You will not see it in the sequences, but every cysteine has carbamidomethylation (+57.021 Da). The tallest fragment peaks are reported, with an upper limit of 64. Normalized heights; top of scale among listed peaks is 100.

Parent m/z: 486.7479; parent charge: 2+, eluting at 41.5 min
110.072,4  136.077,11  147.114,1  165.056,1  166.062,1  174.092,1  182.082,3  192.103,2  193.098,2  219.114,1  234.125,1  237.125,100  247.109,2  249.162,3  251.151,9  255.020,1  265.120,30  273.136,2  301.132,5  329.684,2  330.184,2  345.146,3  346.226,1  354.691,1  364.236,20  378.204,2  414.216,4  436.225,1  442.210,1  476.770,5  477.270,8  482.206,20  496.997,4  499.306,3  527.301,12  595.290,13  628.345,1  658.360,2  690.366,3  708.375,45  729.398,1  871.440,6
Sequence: TYIIHYY (confident, 99%)
Mods: none
Molecular formula: C49H65N9O12
Theoretical neutral mass: 971.4753 Da
Mass error: +6.1 ppm
Intensity explained: 86%
Bond coverage: 6 of 6
Source protein: EF-hand domain-containing protein 1 (EFHC1, Q5JVL4)
Protein positions: 261-267
Measured neutral mass: 971.481 Da
Peaks accounted for:
- 182.082: y1
- 345.146: y2
- 482.206: y3
- 595.290: y4
- 708.375: y5
- 354.691: y5 2+
- 871.440: y6
- 436.225: y6 2+
- 265.120: b2
- 378.204: b3
- 628.345: b5
- 247.109: b2-H2O
- 237.125: a2
- 251.151: internal-IH
- 273.136: internal-HY-CO
- 301.132: internal-HY
- 364.236: internal-IIH
- 414.216: internal-IHY
- 527.301: internal-YIIH
- 110.072: immonium H
- 136.077: immonium Y

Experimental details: Sample organism: Homo sapiens. Fragmented using HCD.